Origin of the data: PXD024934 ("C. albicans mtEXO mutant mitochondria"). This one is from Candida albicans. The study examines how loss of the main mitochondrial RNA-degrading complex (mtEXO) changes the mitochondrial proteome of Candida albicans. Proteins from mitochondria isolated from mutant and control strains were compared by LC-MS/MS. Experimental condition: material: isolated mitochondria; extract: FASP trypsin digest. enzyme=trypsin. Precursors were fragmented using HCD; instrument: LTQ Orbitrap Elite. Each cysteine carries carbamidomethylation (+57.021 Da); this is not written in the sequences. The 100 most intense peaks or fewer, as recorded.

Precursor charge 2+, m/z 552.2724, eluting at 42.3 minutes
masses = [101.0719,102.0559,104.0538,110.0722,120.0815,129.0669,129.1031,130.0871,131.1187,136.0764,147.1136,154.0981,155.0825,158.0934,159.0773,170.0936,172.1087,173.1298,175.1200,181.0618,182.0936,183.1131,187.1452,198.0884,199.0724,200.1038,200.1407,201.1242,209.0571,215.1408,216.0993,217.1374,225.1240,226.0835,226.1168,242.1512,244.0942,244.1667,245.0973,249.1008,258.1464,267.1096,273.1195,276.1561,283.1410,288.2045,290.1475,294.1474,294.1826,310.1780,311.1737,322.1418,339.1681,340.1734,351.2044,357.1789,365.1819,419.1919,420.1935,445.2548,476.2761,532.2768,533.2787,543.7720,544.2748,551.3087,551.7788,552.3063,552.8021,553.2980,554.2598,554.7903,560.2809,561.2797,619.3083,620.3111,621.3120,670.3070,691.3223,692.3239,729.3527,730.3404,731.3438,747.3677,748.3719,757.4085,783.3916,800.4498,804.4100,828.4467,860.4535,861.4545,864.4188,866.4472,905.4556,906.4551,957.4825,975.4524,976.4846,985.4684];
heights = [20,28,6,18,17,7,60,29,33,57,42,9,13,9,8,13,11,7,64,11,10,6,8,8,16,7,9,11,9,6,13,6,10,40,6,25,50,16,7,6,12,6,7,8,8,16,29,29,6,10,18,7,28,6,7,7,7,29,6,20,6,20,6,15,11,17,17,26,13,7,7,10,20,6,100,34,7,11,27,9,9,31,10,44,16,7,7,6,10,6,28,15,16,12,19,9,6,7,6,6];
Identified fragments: y(5) (619.3083), y(1) (175.1200), b(2) (244.0942), y(6) (747.3677), b(2)-H2O (226.0835), y(5)+i (620.3111), y(6)-NH3 (730.3404), y(2) (290.1475), y(3) (419.1919), a(1) (102.0559), b(3)-H2O (339.1681), y(7) (860.4535), imm. Q (101.0719), y(4) (532.2768), y(6)+i (748.3719), y(7)+i (861.4545), a(2) (216.0993), y(1)-NH3 (158.0934), y(6)-H2O (729.3527), b(5)-H2O (554.2598), b(3) (357.1789), y(6)-H2O²⁺ (365.1819), y(5)+2i (621.3120), b(2)+i (245.0973), y(2)-NH3 (273.1195), y(4)+i (533.2787), y(3)+i (420.1935), b(3)-H2O+i (340.1734)
Sequence: ENLQSIEDR
Confidence: 0.99
Close rivals: none
Elemental formula: C44H74N14O19; Calculated monoisotopic mass: 1102.5255 Da; Precursor mass error: +4.3 ppm; Bonds covered: 7 of 8; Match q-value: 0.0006; Protein match: Succinate dehydrogenase [ubiquinone] iron-sulfur subunit, mitochondrial (SDH2, Q59QN7); Species: Candida albicans
Further peaks fit a co-eluting peptide: QATLMDAAQR (2+, m/z 552.78): b(2) (200.1038), y(4) (445.2548), y(5) (560.2809), y(6) (691.3223), b(7) (731.3438), y(7) (804.4100), y(8) (905.4556)